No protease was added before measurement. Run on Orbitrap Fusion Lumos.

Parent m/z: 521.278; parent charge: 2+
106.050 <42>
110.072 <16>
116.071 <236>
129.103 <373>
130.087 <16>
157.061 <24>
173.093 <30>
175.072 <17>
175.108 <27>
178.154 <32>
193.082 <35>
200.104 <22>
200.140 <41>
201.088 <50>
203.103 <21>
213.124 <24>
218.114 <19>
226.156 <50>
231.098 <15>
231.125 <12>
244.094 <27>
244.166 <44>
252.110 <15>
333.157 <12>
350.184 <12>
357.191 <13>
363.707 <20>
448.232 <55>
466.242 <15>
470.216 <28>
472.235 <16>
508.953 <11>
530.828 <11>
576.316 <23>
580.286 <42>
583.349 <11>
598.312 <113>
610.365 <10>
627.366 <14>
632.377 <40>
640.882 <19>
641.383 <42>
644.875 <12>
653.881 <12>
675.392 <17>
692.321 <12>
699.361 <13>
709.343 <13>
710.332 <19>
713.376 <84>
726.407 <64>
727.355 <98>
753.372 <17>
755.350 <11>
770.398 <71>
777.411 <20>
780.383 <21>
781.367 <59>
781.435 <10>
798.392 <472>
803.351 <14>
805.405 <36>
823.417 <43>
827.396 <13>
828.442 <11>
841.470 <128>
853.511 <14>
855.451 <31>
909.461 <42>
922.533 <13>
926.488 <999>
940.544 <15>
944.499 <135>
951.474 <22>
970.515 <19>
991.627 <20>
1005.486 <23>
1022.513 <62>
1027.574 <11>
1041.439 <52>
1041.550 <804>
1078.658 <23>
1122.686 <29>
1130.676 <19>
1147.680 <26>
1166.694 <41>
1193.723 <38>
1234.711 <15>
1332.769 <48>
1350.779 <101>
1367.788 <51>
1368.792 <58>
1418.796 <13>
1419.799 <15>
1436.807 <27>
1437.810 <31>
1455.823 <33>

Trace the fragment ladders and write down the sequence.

The 2+ precursor ion, m/z 521.278, has neutral mass 1040.541 Da.

y series, read from the C-terminus, starting from water plus a proton (19.018):
y1 116.071: +97.053 = P
y2 244.166: +128.095 = K
y? 576.316: +332.150 = a stretch that the mass alone does not identify
y? 713.376: +137.060 = H
y? 841.470: +128.094 = K
y? 970.515: +129.045 = E
Between the last y ion and the whole peptide (MH+): 71.03 = A

b series read N-terminus first; origin at a proton (1.007):
b2 201.088: +200.081 = perhaps A + E, or C + P (order unknown)
b4 466.242: +265.154 = perhaps H + K (order unknown)
b5 580.286: +114.044 = N
b6 727.355: +147.069 = F
b7 798.392: +71.037 = A
b8 926.488: +128.096 = K
Interval from the last b ion to the full peptide (MH+ less H2O): 97.05 = P

The sequence assigned to this spectrum is AEKHNFAKP, and its computed mass is 1040.540 Da.

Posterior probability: 99%
Assigned peaks:
* 110.072 = imm(H)
* 116.071 = y1+
* 173.093 = a2+
* 200.140 = internal AK
* 201.088 = b2+
* 226.156 = y2-H2O+
* 244.166 = y2+
* 252.110 = internal HN
* 333.157 = internal NFA
* 357.191 = y6++
* 448.232 = b4-H2O+
* 466.242 = b4+
* 470.216 = internal HNFA
* 576.316 = y5+
* 580.286 = b5+
* 699.361 = a6+
* 709.343 = b6-H2O+
* 710.332 = b6-NH3+
* 713.376 = y6+
* 727.355 = b6+
* 770.398 = a7+
* 780.383 = b7-H2O+
* 781.367 = b7-NH3+
* 798.392 = b7+
* 841.470 = y7+
* 909.461 = b8-NH3+
* 926.488 = b8+
* 970.515 = y8+
* 1041.550 = prec+